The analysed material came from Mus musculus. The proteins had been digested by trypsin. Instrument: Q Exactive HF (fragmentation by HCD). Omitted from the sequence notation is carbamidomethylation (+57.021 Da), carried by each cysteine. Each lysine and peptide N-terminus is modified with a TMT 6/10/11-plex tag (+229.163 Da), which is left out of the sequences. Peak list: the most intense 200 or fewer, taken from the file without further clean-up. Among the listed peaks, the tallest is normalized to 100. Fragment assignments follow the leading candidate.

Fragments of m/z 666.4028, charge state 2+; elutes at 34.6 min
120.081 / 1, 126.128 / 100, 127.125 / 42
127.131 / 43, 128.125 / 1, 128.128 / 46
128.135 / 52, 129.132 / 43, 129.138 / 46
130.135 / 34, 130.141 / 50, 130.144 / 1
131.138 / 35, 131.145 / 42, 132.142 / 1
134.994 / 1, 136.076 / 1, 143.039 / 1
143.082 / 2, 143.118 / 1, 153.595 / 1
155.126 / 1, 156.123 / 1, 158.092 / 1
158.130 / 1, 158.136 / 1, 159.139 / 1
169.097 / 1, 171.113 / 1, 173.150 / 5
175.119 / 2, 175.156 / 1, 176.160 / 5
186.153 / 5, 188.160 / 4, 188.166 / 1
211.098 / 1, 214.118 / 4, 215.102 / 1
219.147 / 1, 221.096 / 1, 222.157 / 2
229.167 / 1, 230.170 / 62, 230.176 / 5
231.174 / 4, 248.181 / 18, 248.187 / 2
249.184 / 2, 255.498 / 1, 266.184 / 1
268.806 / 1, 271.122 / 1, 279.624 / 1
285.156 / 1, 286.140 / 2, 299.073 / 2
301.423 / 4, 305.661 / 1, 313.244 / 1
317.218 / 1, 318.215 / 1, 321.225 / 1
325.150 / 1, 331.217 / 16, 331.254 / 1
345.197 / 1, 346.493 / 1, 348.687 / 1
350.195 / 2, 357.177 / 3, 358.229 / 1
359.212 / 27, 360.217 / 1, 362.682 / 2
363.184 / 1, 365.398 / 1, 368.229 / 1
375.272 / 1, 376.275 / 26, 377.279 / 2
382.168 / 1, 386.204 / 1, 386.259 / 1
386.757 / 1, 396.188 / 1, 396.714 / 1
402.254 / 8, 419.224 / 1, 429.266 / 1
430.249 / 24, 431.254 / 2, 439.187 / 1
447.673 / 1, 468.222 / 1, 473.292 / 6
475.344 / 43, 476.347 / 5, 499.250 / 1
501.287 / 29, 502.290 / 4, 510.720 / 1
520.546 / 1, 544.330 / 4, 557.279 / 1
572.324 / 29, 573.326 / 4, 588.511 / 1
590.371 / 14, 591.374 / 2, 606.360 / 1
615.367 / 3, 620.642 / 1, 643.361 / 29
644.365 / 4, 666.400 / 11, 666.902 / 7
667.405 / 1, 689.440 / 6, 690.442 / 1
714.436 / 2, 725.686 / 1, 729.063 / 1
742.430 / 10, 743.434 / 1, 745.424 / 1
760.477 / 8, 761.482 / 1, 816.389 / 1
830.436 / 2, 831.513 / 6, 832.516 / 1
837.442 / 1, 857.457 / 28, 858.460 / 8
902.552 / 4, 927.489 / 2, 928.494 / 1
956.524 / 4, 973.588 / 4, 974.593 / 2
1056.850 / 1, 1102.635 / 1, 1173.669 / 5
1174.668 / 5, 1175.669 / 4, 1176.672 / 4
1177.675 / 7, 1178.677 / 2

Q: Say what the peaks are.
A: 376.275 is y1 +K | 475.344 is y2 +V | 590.371 is y3 +D | 689.440 is y4 +V | 760.477 is y5 +A | 831.513 is y6 +A | 902.552 is y7 +A | 973.588 is y8 +A | 359.212 is b1 +E | 430.249 is b2 +A | 501.287 is b3 +A | 572.324 is b4 +A | 643.361 is b5 +A | 742.430 is b6 +V | 857.457 is b7 +D | 956.524 is b8 +V | 331.217 is a1 | 402.254 is a2 | 473.292 is a3 | 544.330 is a4 | 615.367 is a5 | 714.436 is a6 | 666.400 is precursor^2 | 143.082 is internal AA | 143.118 is internal AV-CO | 171.113 is internal AV | 214.118 is internal AAA | 215.102 is internal VD | 285.156 is internal AAAA | 286.140 is internal AVD | 357.177 is internal AAVD | 230.170 is intact tag | 126.128 is tag reporter | 127.125 is tag reporter | 127.131 is tag reporter | 128.125 is tag reporter | 128.128 is tag reporter | 128.135 is tag reporter | 129.132 is tag reporter | 129.138 is tag reporter | 130.135 is tag reporter | 130.141 is tag reporter | 130.144 is tag reporter | 131.138 is tag reporter | 131.145 is tag reporter | 132.142 is tag reporter M+1 | 231.174 is intact tag M+1 | 360.217 is b1 M+1 | 377.279 is y1 M+1 | 431.254 is b2 M+1 | 476.347 is y2 M+1 | 502.290 is b3 M+1 | 573.326 is b4 M+1 | 591.374 is y3 M+1 | 644.365 is b5 M+1 | 666.902 is precursor^2 M+1 | 667.405 is precursor^2 M+2 | 690.442 is y4 M+1 | 743.434 is b6 M+1 | 761.482 is y5 M+1 | 832.516 is y6 M+1 | 858.460 is b7 M+1 | 974.593 is y8 M+1

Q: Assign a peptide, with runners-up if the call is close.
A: EAAAAVDVK, 99%

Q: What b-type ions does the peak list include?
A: b1, b2, b3, b4, b5, b6, b7 and b8.

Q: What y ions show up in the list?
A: y1, y2, y3, y4, y5, y6, y7 and y8.